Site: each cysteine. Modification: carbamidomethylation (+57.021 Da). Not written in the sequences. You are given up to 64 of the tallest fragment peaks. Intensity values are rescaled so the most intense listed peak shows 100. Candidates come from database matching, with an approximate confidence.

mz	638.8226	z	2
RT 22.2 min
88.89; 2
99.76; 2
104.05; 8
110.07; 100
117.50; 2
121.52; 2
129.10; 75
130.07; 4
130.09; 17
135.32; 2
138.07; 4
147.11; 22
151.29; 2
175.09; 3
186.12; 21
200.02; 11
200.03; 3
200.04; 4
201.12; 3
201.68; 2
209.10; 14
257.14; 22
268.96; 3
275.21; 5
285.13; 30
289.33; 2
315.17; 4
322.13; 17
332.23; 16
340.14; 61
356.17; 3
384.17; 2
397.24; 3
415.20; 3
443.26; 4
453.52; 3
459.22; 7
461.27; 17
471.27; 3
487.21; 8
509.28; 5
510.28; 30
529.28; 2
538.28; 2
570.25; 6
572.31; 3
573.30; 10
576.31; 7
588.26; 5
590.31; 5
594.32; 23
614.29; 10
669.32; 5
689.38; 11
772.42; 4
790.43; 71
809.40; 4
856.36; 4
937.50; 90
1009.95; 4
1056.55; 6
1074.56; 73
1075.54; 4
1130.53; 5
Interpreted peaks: 104.05 [imm(M)], 110.07 [imm(H)], 129.10 [y1-H2O], 130.09 [y1-NH3], 147.11 [y1], 175.09 [a2], 186.12 [int GK], 201.12 [int TV], 209.10 [int AH], 257.14 [int HF-CO], 275.21 [y2], 285.13 [int HF], 315.17 [int EGK], 322.13 [b3-H2O], 332.23 [y3], 340.14 [b3], 356.17 [int AHF], 443.26 [y4-H2O], 459.22 [a4], 461.27 [y4], 487.21 [b4], 570.25 [b5-H2O], 572.31 [y5-H2O], 573.30 [y10 2+], 588.26 [b5], 590.31 [y5], 669.32 [b6-H2O], 689.38 [y6], 772.42 [y7-H2O], 790.43 [y7], 937.50 [y8], 1056.55 [y9-H2O], 1074.56 [y9], 1130.53 [b10]
Best candidate: MAHFTVEEGKK
Match probability: 99%
Modifications: none | Chemical formula: C56H89N15O17S | Backbone bonds with an ion: 10 of 10 | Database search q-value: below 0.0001 | Residues whose order the peaks leave open: none

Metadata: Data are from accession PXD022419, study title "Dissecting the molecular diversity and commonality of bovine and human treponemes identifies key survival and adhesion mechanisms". Conditions of this sample: organism: Treponema phagedenis; material: cell pellet. The digestion used trypsin. Instrument for these spectra: Q Exactive.